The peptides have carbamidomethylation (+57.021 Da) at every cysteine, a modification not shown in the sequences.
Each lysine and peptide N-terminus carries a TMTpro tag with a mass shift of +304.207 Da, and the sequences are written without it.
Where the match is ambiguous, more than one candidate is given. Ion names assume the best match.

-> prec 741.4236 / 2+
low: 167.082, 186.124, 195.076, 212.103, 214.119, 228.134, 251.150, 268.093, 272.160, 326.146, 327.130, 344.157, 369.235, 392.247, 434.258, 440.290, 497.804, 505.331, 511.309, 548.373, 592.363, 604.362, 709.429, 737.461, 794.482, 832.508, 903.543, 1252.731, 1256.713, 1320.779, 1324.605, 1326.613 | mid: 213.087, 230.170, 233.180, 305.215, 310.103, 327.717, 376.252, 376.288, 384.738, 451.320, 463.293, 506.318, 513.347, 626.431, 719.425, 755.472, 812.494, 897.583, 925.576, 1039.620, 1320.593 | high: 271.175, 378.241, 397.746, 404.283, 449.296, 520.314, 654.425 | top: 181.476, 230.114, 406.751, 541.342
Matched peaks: 230.114 is y(2); 344.157 is y(3); 404.283 is b(1); 541.342 is b(2); 654.425 is b(3); 755.472 is b(4); 812.494 is b(5); 406.751 is b(5)(2+); 925.576 is b(6); 463.293 is b(6)(2+); 1039.620 is b(7); 520.314 is b(7)(2+); 1252.731 is b(9); 212.103 is y(2)-18; 213.087 is y(2)-17; 326.146 is y(3)-18; 327.130 is y(3)-17; 737.461 is b(4)-18; 794.482 is b(5)-18; 397.746 is b(5)-18(2+); 511.309 is b(7)-18(2+); 376.288 is a(1); 513.347 is a(2); 626.431 is a(3); 897.583 is a(6); 186.124 is NV-28 internal; 214.119 is NV internal; 228.134 is IN internal; 251.150 is HL internal; 272.160 is LTG internal; 305.215 is whole tag
Candidate sequences:
1) VHLTGINVNPN	secure, 99%
Modified residues: only the fixed ones | Mass error: +0.3 ppm | Share of listed intensity explained: 62% | Bonds covered: 9 of 10 | Protein match: Fatty acid synthase (Fasn, P19096) | Taxon: Mus musculus | Measured neutral mass: 1480.833 Da | Cleavage: one end was not made by the enzyme

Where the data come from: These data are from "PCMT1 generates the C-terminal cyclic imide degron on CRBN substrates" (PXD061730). Species in the dataset: Homo sapiens and Mus musculus. Sample conditions: run type: fraction series; material: hippocampus; tmt channels: wild type and Crbn knockout mice (4 each); fraction: 10. Digestion enzyme: trypsin. Note that the data were acquired on Orbitrap Eclipse with HCD fragmentation.